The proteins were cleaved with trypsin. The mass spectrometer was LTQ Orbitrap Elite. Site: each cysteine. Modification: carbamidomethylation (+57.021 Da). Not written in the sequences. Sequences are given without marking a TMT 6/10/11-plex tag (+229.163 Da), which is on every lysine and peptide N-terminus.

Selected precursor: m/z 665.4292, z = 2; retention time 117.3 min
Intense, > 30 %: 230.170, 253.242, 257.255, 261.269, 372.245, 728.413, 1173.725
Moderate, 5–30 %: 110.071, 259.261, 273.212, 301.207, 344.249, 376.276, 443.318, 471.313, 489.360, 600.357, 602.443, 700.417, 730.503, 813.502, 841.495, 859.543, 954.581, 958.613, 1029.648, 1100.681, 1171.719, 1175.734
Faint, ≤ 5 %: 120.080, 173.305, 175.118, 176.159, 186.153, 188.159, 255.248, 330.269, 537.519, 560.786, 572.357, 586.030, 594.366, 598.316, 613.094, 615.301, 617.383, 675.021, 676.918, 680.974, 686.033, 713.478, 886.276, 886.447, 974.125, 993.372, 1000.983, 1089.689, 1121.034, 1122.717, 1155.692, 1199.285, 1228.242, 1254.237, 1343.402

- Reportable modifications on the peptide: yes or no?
  Nope.

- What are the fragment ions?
  376.276 → y1
489.360 → y2
602.443 → y3
730.503 → y4
859.543 → y5
958.613 → y6
1029.648 → y7
301.207 → b1
372.245 → b2
471.313 → b3
600.357 → b4
728.413 → b5
841.495 → b6
954.581 → b7
713.478 → y4-NH3
273.212 → a1
344.249 → a2
443.318 → a3
572.357 → a4
700.417 → a5
813.502 → a6
230.170 → cleaved tag

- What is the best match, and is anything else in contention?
  AAVEQILK (confident, 99%)

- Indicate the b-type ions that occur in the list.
  b1, b2, b3, b4, b5, b6 and b7.

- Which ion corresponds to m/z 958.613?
  At m/z 958.613: y6, corresponding to the last 6 residues (VEQILK), charge 1+.

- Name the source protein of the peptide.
  Uncharacterized protein (MGAL_10B015569, A0A8B6ES39), residues 42 to 49.